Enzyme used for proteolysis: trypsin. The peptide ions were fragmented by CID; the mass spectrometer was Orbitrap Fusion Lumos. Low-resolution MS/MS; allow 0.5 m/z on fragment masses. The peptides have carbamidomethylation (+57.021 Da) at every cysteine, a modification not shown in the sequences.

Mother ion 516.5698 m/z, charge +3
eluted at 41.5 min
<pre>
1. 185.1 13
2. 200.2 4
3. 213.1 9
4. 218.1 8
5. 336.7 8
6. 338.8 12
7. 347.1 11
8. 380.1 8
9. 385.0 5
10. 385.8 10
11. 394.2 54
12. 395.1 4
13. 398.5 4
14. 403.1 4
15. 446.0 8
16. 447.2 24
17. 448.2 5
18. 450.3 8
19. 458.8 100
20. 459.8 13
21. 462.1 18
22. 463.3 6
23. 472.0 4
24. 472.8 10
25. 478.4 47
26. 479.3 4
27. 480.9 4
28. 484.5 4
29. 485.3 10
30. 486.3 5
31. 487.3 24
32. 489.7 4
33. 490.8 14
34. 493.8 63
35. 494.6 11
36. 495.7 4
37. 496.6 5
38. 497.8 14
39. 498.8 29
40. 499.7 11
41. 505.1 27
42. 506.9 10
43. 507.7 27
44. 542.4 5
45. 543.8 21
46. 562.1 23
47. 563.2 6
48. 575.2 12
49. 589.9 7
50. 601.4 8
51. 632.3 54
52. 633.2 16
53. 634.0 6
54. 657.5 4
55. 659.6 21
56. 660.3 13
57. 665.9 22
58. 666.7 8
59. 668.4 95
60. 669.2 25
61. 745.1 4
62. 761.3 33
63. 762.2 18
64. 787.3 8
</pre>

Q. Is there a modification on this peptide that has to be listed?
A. No modifications to list.

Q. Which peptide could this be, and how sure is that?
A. DPPHDPQEGLDEAK - 99%

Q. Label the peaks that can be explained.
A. a2 at 185.1 | b2 at 213.1 | y2 at 218.1 | y3 at 347.1 | b7(2+) at 394.2 | b4 at 447.2 | b4 M+1 at 448.2 | b8(2+) at 458.8 | y4 at 462.1 | y4 M+1 at 463.3 | y13(3+) or b9-18(2+) at 478.4 | b9(2+) at 487.3 | y9(2+) at 493.8 | b10(2+) at 543.8 | b5 at 562.1 | b5 M+1 at 563.2 | y5 at 575.2 | b11(2+) at 601.4 | y6 at 632.3 | y6 M+1 at 633.2 | b12(2+) at 665.9 | y12(2+) at 668.4 | y7 at 761.3 | y7 M+1 at 762.2 | b7 at 787.3

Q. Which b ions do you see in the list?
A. b2, b4, b5, b7, b8, b9, b10, b11 and b12.

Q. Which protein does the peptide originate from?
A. Cytosol aminopeptidase domain-containing protein (PIBRA_LOCUS12479, A0A9P0TQM4, Pieris brassicae), residues 39 to 52 (shared; other genes: 2).

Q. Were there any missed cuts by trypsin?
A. Count: 0.